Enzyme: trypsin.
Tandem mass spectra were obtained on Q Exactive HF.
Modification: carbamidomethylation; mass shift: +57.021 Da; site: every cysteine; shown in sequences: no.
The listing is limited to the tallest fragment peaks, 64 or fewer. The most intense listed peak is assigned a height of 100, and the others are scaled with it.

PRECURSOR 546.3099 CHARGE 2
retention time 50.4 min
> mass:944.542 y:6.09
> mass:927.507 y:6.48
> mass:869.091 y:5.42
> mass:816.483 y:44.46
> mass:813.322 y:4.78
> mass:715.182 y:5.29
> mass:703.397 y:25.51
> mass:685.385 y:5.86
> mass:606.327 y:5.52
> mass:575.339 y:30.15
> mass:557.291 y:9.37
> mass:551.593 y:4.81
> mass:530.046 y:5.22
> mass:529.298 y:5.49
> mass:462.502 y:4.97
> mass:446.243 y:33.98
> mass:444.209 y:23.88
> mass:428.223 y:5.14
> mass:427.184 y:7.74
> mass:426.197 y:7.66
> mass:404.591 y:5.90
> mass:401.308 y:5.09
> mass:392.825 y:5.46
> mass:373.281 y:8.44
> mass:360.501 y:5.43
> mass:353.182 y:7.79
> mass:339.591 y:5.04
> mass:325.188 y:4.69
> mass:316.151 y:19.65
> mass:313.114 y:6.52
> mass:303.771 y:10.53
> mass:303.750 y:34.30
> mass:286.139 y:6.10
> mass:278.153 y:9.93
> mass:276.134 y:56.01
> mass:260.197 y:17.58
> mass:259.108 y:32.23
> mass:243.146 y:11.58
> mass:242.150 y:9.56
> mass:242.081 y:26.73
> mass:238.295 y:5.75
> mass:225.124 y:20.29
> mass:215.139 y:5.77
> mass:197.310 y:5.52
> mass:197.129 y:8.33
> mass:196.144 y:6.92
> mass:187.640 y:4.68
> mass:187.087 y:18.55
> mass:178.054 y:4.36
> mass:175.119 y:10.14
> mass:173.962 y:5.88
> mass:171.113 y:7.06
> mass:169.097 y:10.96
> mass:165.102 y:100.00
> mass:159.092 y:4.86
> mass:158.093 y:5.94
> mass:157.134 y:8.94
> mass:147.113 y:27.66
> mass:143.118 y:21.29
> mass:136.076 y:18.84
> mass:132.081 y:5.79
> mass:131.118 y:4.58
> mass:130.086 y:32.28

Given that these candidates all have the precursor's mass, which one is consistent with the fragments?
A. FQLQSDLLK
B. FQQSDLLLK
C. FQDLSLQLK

The answer is A.

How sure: secure
Explained peaks: 276.13 = b2, 816.48 = y7, 130.09 = y1-NH3, 259.11 = b2-NH3, 575.34 = y5, 147.11 = y1, 703.40 = y6, 444.21 = internal-LQSD, 316.15 = internal-SDL, 260.20 = y2, 373.28 = y3, 944.54 = y8, 685.39 = y6-H2O